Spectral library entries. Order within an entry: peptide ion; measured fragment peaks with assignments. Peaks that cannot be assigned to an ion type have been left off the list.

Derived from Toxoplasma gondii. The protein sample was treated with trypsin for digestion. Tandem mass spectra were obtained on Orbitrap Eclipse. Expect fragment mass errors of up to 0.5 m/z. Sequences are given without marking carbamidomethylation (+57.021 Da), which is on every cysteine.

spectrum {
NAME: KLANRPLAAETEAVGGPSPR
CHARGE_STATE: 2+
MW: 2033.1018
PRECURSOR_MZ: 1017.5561
157.21 ... 64 y1-H2O+
175.15 ... 138 y1+
254.16 ... 66 y2-H2O+
255.22 ... 313 y2-NH3+
272.24 ... 122 y2+
439.31 ... 64 y4-NH3+
456.28 ... 72 y4+
496.34 ... 73 y5-NH3+
513.30 ... 79 y5+
541.38 ... 104 y11-H2O++
566.42 ... 115 b5-NH3+
570.44 ... 105 y6+
583.45 ... 400 b5+
584.48 ... 82 b5+ isotope
647.98 ... 97 b12++
669.47 ... 103 y7+
683.43 ... 91 b13++
740.53 ... 280 y8+
761.77 ... 67 b15++
776.54 ... 67 b7-NH3+
804.65 ... 117 y16++
869.59 ... 78 y9+
935.75 ... 65 b9+
953.71 ... 258 y19++
970.61 ... 176 y10+
971.66 ... 105 y10+ isotope
1009.05 ... 999 prec-H2O++
1064.75 ... 96 b10+
1099.65 ... 78 y11+
1170.70 ... 151 y12+
1171.72 ... 81 y12+ isotope
1241.77 ... 127 y13+
1242.76 ... 68 y13+ isotope
1294.86 ... 143 b12+
1295.82 ... 75 b12+ isotope
1365.91 ... 76 b13+
1436.91 ... 113 a14+
1451.93 ... 749 y15+
1452.91 ... 353 y15+ isotope
1464.95 ... 96 b14+
1521.97 ... 80 b15+
1578.99 ... 158 b16+
}
ID confidence: firm, 99%